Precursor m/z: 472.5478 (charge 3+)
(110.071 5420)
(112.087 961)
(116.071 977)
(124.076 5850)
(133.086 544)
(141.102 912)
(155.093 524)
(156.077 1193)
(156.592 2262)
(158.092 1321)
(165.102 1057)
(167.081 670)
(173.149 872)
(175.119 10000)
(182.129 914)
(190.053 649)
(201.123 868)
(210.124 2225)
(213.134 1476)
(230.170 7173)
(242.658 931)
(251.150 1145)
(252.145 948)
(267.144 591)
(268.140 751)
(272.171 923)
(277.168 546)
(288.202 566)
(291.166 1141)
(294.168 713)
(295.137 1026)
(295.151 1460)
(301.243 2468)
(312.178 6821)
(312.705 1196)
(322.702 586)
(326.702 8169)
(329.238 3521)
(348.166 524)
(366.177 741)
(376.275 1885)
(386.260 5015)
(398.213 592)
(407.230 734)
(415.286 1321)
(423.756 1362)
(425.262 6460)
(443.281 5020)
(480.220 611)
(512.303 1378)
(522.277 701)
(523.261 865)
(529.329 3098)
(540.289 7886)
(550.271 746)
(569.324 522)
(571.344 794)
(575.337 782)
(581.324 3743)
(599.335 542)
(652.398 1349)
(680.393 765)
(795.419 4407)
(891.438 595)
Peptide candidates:
  [+229.1629]-VGGS[+79.9663]S[+79.9663]VDLHR: 99%
Elemental formula: C50[13C]4H93N16[15N]O23P2
Matched intensity: 56%
Cleavages seen: 7 of 9
Protein match: Catenin delta-1 (CTNND1, O60716)
Position in protein: 265-274
Species: Homo sapiens
Order taken from the database: S4-V6
What each peak is: 175.119 [y1], 312.178 [y2], 156.592 [y2^2], 425.262 [y3], 213.134 [y3^2], 540.289 [y4], 329.238 [b1], 386.260 [b2], 443.281 [b3], 158.092 [y1-17], 294.168 [y2-18], 295.151 [y2-17], 522.277 [y4-18], 523.261 [y4-17], 512.303 [b4-98], 301.243 [a1], 415.286 [a3], 251.150 [int LH], 366.177 [int DLH], 110.071 [imm(H)], 112.087 [imm(R-17)], 230.170 [cleaved tag]

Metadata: Sample organism: Homo sapiens. Sample details: strain: HuCCT1; material: biliary tract cancer cells; extract: IMAC phosphopeptide enrichment. Digestion enzyme: trypsin. MS used: Q Exactive.